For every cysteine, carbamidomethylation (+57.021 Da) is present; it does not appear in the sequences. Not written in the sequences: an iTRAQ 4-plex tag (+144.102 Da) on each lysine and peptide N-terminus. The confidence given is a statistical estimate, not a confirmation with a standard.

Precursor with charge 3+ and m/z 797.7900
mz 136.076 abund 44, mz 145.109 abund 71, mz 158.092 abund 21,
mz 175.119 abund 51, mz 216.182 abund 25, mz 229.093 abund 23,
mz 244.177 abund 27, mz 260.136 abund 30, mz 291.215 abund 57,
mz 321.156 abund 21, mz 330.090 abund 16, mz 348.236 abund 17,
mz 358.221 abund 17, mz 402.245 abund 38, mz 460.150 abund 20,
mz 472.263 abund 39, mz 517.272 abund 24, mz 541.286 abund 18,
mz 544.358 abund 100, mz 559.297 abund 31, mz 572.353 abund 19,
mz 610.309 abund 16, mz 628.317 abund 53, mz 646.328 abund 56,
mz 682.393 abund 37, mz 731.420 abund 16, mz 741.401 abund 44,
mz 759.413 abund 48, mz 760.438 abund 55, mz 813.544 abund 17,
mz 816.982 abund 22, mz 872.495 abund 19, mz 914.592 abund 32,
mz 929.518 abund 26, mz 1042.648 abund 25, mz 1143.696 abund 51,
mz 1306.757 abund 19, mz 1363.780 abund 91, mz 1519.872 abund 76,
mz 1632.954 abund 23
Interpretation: VNNSSLIGVGYTQTLRPGVK
Reliability: 99%
Runners-up: none
PTMs: only the fixed ones | Molecular formula: C100[13C]6H179N29[15N]2O31 | Calculated mass: 2390.3525 Da | Precursor mass error: -1.8 ppm | Share of listed intensity explained: 82% | Bonds covered: 16 of 19 | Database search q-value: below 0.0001 | Protein match: Non-selective voltage-gated ion channel VDAC2 (Vdac2, Q60930)
Peak labels:
mz 136.076 abund 44 = imm. Y, mz 145.109 abund 71 = cleaved tag, mz 158.092 abund 21 = none,
mz 175.119 abund 51 = none, mz 216.182 abund 25 = a1, mz 229.093 abund 23 = int NN,
mz 244.177 abund 27 = b1, mz 260.136 abund 30 = none, mz 291.215 abund 57 = y1,
mz 321.156 abund 21 = none, mz 330.090 abund 16 = none, mz 348.236 abund 17 = none,
mz 358.221 abund 17 = b2, mz 402.245 abund 38 = none, mz 460.150 abund 20 = none,
mz 472.263 abund 39 = b3, mz 517.272 abund 24 = none, mz 541.286 abund 18 = b4-H2O,
mz 544.358 abund 100 = y4, mz 559.297 abund 31 = b4, mz 572.353 abund 19 = y9^2+,
mz 610.309 abund 16 = none, mz 628.317 abund 53 = b5-H2O, mz 646.328 abund 56 = b5,
mz 682.393 abund 37 = y11^2+, mz 731.420 abund 16 = a6, mz 741.401 abund 44 = b6-H2O,
mz 759.413 abund 48 = b6, mz 760.438 abund 55 = y13^2+, mz 813.544 abund 17 = y6,
mz 816.982 abund 22 = y14^2+, mz 872.495 abund 19 = b7, mz 914.592 abund 32 = y7,
mz 929.518 abund 26 = b8, mz 1042.648 abund 25 = y8, mz 1143.696 abund 51 = y9,
mz 1306.757 abund 19 = y10, mz 1363.780 abund 91 = y11, mz 1519.872 abund 76 = y13,
mz 1632.954 abund 23 = y14

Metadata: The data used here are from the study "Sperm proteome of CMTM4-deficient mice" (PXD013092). The specimen is from Mus musculus. Conditions of this sample: material: sperm; itraq mix: Cmtm4 knockout and wild type. enzyme=trypsin. MS instrument: Q Exactive.